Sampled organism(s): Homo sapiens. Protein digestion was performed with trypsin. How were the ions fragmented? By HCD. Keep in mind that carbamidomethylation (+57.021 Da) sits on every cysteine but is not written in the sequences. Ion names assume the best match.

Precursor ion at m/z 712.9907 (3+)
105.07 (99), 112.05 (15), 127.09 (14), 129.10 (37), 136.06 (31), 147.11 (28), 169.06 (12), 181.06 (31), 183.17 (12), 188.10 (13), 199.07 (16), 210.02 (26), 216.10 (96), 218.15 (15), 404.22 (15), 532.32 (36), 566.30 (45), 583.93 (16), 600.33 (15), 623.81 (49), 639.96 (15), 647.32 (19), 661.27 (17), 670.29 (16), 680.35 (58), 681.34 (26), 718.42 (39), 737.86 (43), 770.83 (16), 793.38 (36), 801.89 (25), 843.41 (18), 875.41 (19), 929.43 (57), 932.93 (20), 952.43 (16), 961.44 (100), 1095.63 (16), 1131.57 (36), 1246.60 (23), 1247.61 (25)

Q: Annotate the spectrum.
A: y1 +K 147.11, y4 +TRQ 532.32, y6 +SV 718.42, y10 1131.57, y10^2 566.30, y11 +N(+0.98) 1246.60, y11^2 623.81, y12^2 +L 680.35, y13^2 +D 737.86, y14^2 +Q 801.89, y15^2 +M(+15.99) 875.41, y16^2 +D 932.93, y17^2 +G 961.44, b2 +SQ 216.10, y1-H2O 129.10, y14-NH3^2 793.38, y15-CH4SO^2 843.41, y17-CH4SO^2 929.43, y17-H2O^2 952.43, b2-NH3 199.07, a2 188.10, y11+i 1247.61

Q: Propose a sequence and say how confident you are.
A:
1. SQGDM(+15.99)QDLN(+0.98)GNNQSVTRQK	near certain

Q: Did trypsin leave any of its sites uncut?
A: The missed-cleavage count is 1, with no cut after R17.

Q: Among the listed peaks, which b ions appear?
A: b2.

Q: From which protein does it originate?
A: Signal transducer and activator of transcription 3 (STAT3, P40763), residues 181 to 199.

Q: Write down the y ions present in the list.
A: y1, y4, y6, y10, y11, y12, y13, y14, y15, y16 and y17.